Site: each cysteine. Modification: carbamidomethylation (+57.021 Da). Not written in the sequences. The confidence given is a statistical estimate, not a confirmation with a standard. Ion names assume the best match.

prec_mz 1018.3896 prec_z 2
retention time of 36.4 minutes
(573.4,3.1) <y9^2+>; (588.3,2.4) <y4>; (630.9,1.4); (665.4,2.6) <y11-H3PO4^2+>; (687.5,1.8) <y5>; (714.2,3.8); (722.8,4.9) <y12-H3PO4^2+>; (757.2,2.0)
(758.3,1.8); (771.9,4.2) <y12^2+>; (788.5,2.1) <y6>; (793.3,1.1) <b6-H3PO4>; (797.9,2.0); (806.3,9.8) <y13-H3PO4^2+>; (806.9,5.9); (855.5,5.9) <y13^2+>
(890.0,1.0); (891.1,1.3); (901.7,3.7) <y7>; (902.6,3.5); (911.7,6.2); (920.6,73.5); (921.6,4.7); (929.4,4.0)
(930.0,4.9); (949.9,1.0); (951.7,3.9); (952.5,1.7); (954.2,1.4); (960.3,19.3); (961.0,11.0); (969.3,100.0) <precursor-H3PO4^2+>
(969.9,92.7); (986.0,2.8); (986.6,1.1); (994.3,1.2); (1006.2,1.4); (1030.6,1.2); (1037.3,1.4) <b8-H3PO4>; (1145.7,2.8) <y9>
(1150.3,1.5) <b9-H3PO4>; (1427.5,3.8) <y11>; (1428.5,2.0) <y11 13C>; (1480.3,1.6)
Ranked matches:
1) YYS(+79.97)DS(+79.97)DDELTVEQRR, 98%
Modified residues: phosphorylation on S3 and phosphorylation on S5
Mass error: +1.8 ppm
Share of listed intensity explained: 37%
Bond coverage: 8 of 14
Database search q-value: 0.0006
Species: Mus musculus
Stretches of unproven order: S5-D6, D7-E8, E12-R15

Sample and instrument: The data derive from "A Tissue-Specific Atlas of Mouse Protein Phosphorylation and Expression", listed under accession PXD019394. The sample was obtained from Mus musculus. The sample: run type: fraction series; material: testis; extract: phosphopeptides, SCX-IMAC enrichment; fraction: 5. Digest: trypsin. Acquisition: CID on LTQ Orbitrap. Low-resolution MS/MS; allow 0.5 m/z on fragment masses.